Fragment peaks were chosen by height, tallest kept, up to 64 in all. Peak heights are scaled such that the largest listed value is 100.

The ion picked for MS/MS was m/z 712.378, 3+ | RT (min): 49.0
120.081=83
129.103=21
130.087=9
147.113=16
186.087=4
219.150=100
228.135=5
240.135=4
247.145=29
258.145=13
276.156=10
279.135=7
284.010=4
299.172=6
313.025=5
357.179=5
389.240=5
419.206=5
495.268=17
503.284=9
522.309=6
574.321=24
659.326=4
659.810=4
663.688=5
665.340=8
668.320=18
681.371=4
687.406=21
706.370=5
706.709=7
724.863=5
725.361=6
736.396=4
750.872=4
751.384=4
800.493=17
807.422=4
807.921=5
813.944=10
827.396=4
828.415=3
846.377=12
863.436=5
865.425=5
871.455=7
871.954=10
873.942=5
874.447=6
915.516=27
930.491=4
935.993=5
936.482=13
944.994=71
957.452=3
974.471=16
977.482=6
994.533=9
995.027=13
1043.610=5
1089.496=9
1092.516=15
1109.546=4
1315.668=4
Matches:
* FVFDRPTNDKDLLANIEK, 0.99
Mods: none
Formula: C96H151N25O30
Intensity explained: 84%
Backbone bonds with an ion: 16 of 17
Protein: Guanylate-binding protein 6 (GBP6, Q6ZN66)
Precursor neutral mass: 2134.112 Da
Residues whose order the peaks leave open: P6-T7
Fragment ions: [(120.081, "imm. F"), (129.103, "y_1-H2O"), (130.087, "y_1-NH3"), (147.113, "y_1"), (186.087, "int AN"), (219.150, "a_2"), (228.135, "int NI"), (247.145, "b_2"), (258.145, "y_2-H2O"), (276.156, "y_2"), (299.172, "int LAN"), (357.179, "int NIE"), (389.240, "y_3"), (419.206, "int FDR"), (503.284, "y_4"), (522.309, "y_9++"), (574.321, "y_5"), (659.810, "b_11-NH3++"), (665.340, "b_5"), (668.320, "b_11++"), (687.406, "y_6"), (706.370, "precursor-H2O+++"), (706.709, "precursor-NH3+++"), (724.863, "b_12++"), (725.361, "b_12++ 13C"), (800.493, "y_7"), (807.921, "b_14-H2O++"), (813.944, "y_14++"), (863.436, "b_7"), (865.425, "b_15-NH3++"), (871.455, "y_15++"), (871.954, "y_15++ 13C"), (873.942, "b_15++"), (874.447, "b_15++ 13C"), (915.516, "y_8"), (930.491, "b_16++"), (935.993, "y_16-H2O++"), (936.482, "y_16-NH3++"), (944.994, "y_16++"), (977.482, "b_8"), (994.533, "y_17++"), (995.027, "y_17++ 13C"), (1043.610, "y_9"), (1092.516, "b_9")]

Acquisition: Source organism: Homo sapiens. Which fragmentation method? HCD.